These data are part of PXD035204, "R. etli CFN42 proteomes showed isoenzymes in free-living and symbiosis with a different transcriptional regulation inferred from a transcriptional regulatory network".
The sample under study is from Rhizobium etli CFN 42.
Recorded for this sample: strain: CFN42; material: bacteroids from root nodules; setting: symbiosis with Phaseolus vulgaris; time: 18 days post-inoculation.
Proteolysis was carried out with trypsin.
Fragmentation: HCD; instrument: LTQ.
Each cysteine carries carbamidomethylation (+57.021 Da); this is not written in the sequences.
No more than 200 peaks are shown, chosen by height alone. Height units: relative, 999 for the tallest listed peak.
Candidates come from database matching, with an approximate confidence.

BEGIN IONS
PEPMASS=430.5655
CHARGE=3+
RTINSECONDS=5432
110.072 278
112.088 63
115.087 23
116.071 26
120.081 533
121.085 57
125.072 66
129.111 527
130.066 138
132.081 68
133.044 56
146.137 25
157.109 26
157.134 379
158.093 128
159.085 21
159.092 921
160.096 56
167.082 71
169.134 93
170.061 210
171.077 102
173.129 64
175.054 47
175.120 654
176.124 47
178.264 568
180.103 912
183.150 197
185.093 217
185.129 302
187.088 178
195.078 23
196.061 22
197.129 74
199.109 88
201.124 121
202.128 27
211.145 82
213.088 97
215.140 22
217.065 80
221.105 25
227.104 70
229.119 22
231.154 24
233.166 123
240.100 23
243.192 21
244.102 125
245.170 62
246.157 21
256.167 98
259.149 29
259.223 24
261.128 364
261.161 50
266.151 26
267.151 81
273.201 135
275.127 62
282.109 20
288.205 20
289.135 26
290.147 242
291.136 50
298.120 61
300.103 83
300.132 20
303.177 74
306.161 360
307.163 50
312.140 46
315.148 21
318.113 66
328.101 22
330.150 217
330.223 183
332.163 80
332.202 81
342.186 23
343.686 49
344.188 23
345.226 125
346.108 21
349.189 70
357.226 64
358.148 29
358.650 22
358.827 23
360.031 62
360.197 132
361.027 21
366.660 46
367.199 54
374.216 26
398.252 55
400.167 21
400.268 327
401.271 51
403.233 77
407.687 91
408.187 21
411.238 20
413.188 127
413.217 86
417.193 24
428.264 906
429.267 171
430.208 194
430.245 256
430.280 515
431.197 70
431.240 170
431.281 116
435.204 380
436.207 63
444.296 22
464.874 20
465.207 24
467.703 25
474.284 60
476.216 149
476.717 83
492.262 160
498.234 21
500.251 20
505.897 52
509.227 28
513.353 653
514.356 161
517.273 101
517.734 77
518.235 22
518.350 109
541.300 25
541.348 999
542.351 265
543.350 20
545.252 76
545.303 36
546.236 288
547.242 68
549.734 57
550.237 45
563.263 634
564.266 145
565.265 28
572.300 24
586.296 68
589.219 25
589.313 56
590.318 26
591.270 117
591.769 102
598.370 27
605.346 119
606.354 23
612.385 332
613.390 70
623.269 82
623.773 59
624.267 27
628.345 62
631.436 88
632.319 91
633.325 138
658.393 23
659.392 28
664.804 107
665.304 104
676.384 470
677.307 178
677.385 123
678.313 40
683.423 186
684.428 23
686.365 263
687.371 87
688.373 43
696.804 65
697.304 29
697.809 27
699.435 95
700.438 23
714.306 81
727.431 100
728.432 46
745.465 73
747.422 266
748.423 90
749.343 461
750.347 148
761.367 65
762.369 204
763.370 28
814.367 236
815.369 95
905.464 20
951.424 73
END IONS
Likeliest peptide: RISAIWQEMR - 0.99
Molecular formula: C56H92N18O15S; Theoretical neutral mass: 1288.6710 Da; Precursor mass error: +2.8 ppm; Matched intensity: 34%; Bond coverage: 7 of 9; Taxon: Rhizobium etli
Labelled peaks:
b5 541.348
imm(W) 159.092
b4 428.264
y1 175.120
a5 513.353
y4 563.263
y5 749.343
y3 435.204
y2 306.161
a4 400.268
y4-NH3 546.236
b5 isotope 542.351
b4 isotope 429.267
a5 isotope 514.356
y5 isotope 750.347
y4 isotope 564.266
y1-NH3 158.093
b6 727.431
a6 699.435
y4-H2O 545.252
y4-NH3 isotope 547.242
b3 357.226
imm(R-NH3) 112.088
y3 isotope 436.207
imm(W) isotope 160.096
a4 isotope 401.271
y2 isotope 307.163
y1 isotope 176.124
y5-NH3 2+ 366.660
b6 isotope 728.432
y4 2nd isotope 565.265
y1-H2O 157.109
y2-NH3 289.135
y3-H2O 417.193
a6 isotope 700.438
b4-NH3 411.238
b5 2nd isotope 543.350
Looks chimeric with: DPIFFM[+15.9949]HHCNIDR/4 at m/z 430.20, with b2 213.088, y2 290.147, y3 403.233, y4 517.273, y5 677.307, y6 814.367, y7 951.424